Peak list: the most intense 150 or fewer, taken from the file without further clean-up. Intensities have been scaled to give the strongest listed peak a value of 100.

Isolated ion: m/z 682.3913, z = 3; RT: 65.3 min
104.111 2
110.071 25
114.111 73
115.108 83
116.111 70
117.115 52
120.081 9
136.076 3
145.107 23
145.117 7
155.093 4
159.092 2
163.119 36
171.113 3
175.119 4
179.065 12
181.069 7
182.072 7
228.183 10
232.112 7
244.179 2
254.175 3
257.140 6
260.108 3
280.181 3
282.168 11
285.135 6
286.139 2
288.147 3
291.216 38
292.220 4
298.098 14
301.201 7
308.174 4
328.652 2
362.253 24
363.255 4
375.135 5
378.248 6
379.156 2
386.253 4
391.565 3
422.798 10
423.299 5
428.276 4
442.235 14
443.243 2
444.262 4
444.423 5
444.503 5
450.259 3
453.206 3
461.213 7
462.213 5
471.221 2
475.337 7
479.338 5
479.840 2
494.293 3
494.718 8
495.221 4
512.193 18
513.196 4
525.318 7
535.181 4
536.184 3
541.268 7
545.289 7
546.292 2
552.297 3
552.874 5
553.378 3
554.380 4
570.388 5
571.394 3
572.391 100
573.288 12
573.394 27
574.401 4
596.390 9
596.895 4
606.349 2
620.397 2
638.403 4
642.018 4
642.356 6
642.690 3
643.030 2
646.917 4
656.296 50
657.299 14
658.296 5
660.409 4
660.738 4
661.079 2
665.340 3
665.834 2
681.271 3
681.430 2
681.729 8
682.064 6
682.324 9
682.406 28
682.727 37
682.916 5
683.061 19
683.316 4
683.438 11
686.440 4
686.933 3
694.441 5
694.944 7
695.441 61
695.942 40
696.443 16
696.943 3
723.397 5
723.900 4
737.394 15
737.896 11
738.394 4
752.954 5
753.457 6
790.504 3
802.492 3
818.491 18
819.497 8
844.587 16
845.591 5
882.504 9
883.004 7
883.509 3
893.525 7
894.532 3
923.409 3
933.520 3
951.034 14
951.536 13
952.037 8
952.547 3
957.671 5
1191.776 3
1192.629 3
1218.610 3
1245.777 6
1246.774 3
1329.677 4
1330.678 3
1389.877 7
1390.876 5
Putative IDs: {"(itraq4)-HC(cam)VDPTSFLK(itraq4)PIAK(itraq4)": "99%"}
Chemical formula: C85[13C]9H153N22[15N]3O23S; Intensity explained: 64%; From protein: Small subunit processome component 20 homolog (UTP20, O75691); Protein's organism: Homo sapiens; Order taken from the database: none
Fragment matches: 572.391 is y(4), 115.108 is tag reporter, 114.111 is tag reporter, 116.111 is tag reporter, 695.441 is y(10)^2, 117.115 is tag reporter, 656.296 is b(4), 695.942 is y(10)^2 isotope, 291.216 is y(1), 573.394 is y(4) isotope, 110.071 is immonium H, 362.253 is y(2), 145.107 is cleaved tag, 818.491 is internal PTSFLK(itraq4), 696.443 is y(10)^2 2nd isotope, 844.587 is y(5), 737.394 is b(10)^2, 657.299 is b(4) isotope, 737.896 is b(10)^2 isotope, 282.168 is b(1), 422.798 is y(5)^2, 882.504 is y(13)^2, 120.081 is immonium F, 596.390 is y(8)^2, 819.497 is internal PTSFLK(itraq4) isotope, 541.268 is b(3), 883.004 is y(13)^2 isotope, 232.112 is internal C(cam)V-28, 1389.877 is y(10), 475.337 is y(3), 753.457 is y(11)^2 isotope, 752.954 is y(11)^2, 479.338 is y(6)^2, 375.135 is internal C(cam)VD, 845.591 is y(5) isotope, 423.299 is y(5)^2 isotope, 957.671 is y(6), 658.296 is b(4) 2nd isotope, 1390.876 is y(10) isotope, 552.874 is y(7)^2, 574.401 is y(4) 2nd isotope, 646.917 is y(9)^2, 686.440 is y(10)-18^2, 738.394 is b(10)^2 2nd isotope, 363.255 is y(2) isotope, 638.403 is y(9)-17^2, 292.220 is y(1) isotope, 554.380 is y(4)-18, 596.895 is y(8)^2 isotope, 254.175 is a(1), 883.509 is y(13)^2 2nd isotope, 696.943 is y(10)^2 3rd isotope, 802.492 is y(12)^2, 1191.776 is y(8), 553.378 is y(7)^2 isotope, 686.933 is y(10)-17^2, 260.108 is internal C(cam)V, 471.221 is b(7)^2, 286.139 is internal PTS, 546.292 is internal PTSFL, 328.652 is b(4)^2, 620.397 is internal SFLK(itraq4), 479.840 is y(6)^2 isotope

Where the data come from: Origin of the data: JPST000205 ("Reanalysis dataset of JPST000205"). The sample was prepared from Homo sapiens. Quantitative proteomics comparing a metastatic clone of the colorectal cancer cell line HCT116 with its non-metastatic parent clone. Samples were iTRAQ 4-plex labelled (metastatic: 116/117. Sample conditions: strain: HCT116; material: cells; health: colorectal cancer; itraq mix: metastatic clone (116, 117) vs non-metastatic parent clone (114, 115). Proteins were cut into peptides with trypsin. Source instrument: LTQ Orbitrap Velos.